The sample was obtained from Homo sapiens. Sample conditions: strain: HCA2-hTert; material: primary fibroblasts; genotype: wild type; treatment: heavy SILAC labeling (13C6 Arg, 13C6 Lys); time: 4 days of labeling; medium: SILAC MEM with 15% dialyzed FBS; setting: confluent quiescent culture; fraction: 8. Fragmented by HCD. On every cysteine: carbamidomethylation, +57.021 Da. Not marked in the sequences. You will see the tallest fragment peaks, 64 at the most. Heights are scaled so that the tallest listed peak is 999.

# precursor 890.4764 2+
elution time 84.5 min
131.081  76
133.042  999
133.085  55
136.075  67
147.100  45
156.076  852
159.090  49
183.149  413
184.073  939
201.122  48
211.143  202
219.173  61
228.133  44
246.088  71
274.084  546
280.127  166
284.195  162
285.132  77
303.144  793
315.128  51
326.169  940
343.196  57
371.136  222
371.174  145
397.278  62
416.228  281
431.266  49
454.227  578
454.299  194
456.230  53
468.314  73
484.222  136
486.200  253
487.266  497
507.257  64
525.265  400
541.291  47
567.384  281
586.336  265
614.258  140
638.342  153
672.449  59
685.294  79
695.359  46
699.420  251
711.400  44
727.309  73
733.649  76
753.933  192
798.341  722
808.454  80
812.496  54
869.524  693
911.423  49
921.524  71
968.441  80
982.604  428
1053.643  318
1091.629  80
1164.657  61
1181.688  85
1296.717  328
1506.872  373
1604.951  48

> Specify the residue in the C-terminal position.
H (histidine).

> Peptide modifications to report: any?
Yes, specifically acetylation on the N-terminus.

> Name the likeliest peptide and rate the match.
[+42.0106]-ACPLDQAIGLLVAIFH
Reliability: 99%
Not ruled out: none found

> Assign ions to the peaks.
156.076 [y1], 303.144 [y2], 416.228 [y3], 487.266 [y4], 586.336 [y5], 699.420 [y6], 812.496 [y7], 869.524 [y8], 982.604 [y9], 1053.643 [y10], 1181.688 [y11], 1296.717 [y12], 1506.872 [y14], 753.933 [y14(2+)], 274.084 [b2], 371.136 [b3], 484.222 [b4], 727.309 [b6], 798.341 [b7], 911.423 [b8], 968.441 [b9], 285.132 [y2-H2O], 1164.657 [y11-NH3], 246.088 [a2], 183.149 [PL-CO internal], 211.143 [PL internal], 284.195 [IGL internal], 315.128 [DQA internal], 326.169 [PLD internal], 371.174 [CPL internal], 397.278 [IGLL internal], 431.266 [VAIF internal], 454.227 [PLDQ internal], 486.200 [CPLD internal], 525.265 [PLDQA internal], 133.042 [C(cam) immonium]